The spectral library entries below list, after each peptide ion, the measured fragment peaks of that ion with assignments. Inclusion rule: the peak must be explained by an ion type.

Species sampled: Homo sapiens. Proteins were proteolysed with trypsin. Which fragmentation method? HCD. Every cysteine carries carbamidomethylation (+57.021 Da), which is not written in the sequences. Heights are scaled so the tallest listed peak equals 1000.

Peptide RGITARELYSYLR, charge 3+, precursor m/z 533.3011
- 102.056/139 = imm E
- 112.087/129 = imm R-NH3
- 136.076/598 = imm Y
- 157.109/105 = y1-H2O
- 158.093/174 = y1-NH3
- 175.119/682 = y1
- 271.176/95 = y2-NH3
- 288.204/44 = y2
- 327.214/41 = b3
- 328.204/145 = b6(2+)
- 384.211/76 = b7-NH3(2+)
- 392.726/75 = b7(2+)
- 428.262/80 = b4
- 451.268/91 = y3
- 499.300/98 = b5
- 527.297/205 = parent-H2O(3+)
- 527.624/1000 = parent-NH3(3+)
- 530.801/35 = b9(2+)
- 538.299/330 = y4
- 565.310/95 = b10-H2O(2+)
- 574.315/273 = b10(2+)
- 636.341/71 = y10(2+)
- 636.843/89 = y10(2+) 13C
- 638.373/112 = b6-NH3
- 655.847/545 = b11(2+)
- 692.882/93 = y11(2+)
- 701.362/457 = y5
- 703.876/40 = b12-NH3(2+)
- 712.390/246 = b12(2+)
- 721.395/525 = y12(2+)
- 767.416/292 = b7-NH3
- 814.445/219 = y6
- 880.496/125 = b8-NH3
- 943.488/220 = y7
Match confidence: near certain